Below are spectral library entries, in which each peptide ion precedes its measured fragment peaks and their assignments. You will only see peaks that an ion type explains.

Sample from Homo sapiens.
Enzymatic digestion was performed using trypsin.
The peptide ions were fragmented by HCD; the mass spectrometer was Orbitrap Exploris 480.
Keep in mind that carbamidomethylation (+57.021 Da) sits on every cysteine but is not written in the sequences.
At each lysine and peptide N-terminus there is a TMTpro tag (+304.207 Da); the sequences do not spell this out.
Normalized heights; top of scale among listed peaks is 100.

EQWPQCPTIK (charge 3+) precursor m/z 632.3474
159.091;42 (immonium W)
171.112;9 (internal-PT-CO)
181.097;8 (internal-PT-H2O)
198.123;8 (internal-PQ-CO)
199.107;9 (internal-PT)
226.118;53 (internal-PQ)
305.214;18 (cleaved tag)
381.754;7 (y4++)
386.148;17 (internal-PQC)
434.256;30 (b1)
451.319;86 (y1)
534.319;11 (a2)
562.314;95 (b2)
564.402;46 (y2)
665.450;26 (y3)
720.398;44 (a3)
748.393;100 (b3)
762.502;70 (y4)
922.532;11 (y5)
973.504;17 (b5)
Conf.: 99%